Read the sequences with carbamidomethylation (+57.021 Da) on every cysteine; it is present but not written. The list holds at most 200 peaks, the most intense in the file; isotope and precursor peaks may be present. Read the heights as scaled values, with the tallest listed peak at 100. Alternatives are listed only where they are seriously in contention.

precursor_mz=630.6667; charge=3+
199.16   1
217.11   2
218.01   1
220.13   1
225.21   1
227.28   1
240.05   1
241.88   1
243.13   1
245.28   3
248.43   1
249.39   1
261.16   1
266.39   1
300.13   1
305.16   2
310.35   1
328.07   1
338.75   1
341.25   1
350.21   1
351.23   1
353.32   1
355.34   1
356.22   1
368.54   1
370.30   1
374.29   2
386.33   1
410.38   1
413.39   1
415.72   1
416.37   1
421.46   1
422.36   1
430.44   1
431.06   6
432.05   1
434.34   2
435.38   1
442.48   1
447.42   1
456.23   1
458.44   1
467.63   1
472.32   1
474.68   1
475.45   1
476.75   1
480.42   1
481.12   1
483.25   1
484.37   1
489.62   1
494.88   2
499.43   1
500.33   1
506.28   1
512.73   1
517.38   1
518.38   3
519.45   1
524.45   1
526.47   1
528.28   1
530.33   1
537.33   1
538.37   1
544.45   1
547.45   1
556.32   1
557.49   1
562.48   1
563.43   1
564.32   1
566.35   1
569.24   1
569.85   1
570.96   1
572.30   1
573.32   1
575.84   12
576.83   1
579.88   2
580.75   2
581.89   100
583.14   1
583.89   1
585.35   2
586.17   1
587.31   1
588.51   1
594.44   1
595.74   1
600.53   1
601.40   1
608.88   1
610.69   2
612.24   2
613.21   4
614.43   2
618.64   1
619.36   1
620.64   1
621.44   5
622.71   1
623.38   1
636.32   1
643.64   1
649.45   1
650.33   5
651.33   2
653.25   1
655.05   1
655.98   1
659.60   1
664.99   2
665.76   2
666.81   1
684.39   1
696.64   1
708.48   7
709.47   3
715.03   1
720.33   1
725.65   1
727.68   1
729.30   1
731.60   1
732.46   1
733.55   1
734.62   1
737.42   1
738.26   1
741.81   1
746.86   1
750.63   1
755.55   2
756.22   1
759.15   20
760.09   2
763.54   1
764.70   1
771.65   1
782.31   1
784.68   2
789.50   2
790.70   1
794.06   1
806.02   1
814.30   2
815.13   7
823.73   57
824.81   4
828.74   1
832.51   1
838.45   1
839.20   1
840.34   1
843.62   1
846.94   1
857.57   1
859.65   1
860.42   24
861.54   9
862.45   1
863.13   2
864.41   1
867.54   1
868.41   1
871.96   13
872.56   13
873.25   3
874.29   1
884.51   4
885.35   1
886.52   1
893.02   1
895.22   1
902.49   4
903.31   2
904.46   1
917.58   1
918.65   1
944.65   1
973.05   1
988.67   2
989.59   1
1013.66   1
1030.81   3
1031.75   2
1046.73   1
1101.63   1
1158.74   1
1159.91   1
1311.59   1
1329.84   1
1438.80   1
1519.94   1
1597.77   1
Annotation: 650.33 (y(6)), 860.42 (y(8)), 431.06 (y(8)++), 579.88 (y(11)++), 708.48 (y(14)++), 759.15 (y(15)++), 823.73 (y(16)++), 871.96 (y(17)++), 581.89 (y(17)+++), 245.28 (b(2)), 789.50 (b(8)), 902.49 (b(9)), 1030.81 (b(10)), 575.84 (y(17)-H2O+++), 884.51 (b(9)-H2O), 217.11 (a(2)), 651.33 (y(6) iso1), 790.70 (b(8) iso1), 861.54 (y(8) iso1), 885.35 (b(9)-H2O iso1), 903.31 (b(9) iso1), 1031.75 (b(10) iso1)
Matches:
#1 FPETSGIGIKPISEEGTK 99%
Mods: none | Formula: C84H136N20O29 | Theoretical neutral mass: 1888.9782 Da | Cleavages seen: 9 of 17 | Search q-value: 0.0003 | Organism: Thermaerobacillus caldiproteolyticus | Observed mass: 1888.978 Da

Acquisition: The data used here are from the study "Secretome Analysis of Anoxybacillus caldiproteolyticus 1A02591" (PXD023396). Species: Thermaerobacillus caldiproteolyticus. The sample: strain: 1A02591; material: culture supernatant (secretome); medium: casein medium (0.3% casein, 0.2% yeast extract, artificial seawater, pH 7.5); time: 12 h growth at 55°C; extract: TCA/acetone precipitated proteins, trypsin digest; genome: JAEILW000000000. The sample was digested using trypsin. Fragmentation by CID; spectra measured on LTQ Orbitrap Elite. MS2 resolution: low (0.5 m/z tolerance).